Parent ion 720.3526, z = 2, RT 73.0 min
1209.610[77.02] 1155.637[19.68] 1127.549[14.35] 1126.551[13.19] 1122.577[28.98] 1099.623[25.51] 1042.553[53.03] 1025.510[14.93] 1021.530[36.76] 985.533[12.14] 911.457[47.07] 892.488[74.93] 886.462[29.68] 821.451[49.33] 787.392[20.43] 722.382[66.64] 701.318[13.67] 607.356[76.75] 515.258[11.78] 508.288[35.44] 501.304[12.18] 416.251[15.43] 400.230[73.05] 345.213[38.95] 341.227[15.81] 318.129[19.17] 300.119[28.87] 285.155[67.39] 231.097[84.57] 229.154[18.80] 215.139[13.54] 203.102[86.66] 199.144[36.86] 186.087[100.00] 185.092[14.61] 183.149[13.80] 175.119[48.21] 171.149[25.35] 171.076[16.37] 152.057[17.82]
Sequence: TESTEAVDVGLYR [confident]
Modified residues: none; Chemical formula: C61H98N16O24; Monoisotopic mass: 1438.6940 Da; Intensity explained: 49%; Backbone bonds with an ion: 9 of 12; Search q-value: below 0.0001; Source protein: Protein-export membrane protein SecF (secF, Q5LR12); Organism: Ruegeria pomeroyi; Neutral mass: 1438.691 Da
Assigned peaks:
mz,ion
175.119,y1
203.102,a2
231.097,b2
300.119,b3-18
318.129,b3
508.288,y4
607.356,y5
722.382,y6
821.451,y7
892.488,y8
1021.530,y9
1122.577,y10
1209.610,y11
Likely also present: ANVIGVVENQAPTK (2+, m/z 720.39): b2 186.087, b3 285.155, y3 345.213, y4 416.251, y7 787.392, y8 886.462, y9 985.533, y10 1042.553, y11 1155.637

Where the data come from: The study covers Alteromonas macleodii and Ruegeria pomeroyi DSS-3. Recorded for this sample: strain: DSS-3; material: cells; medium: glucose + acetate. Digestion enzyme: trypsin. Instrument of acquisition: Orbitrap Fusion.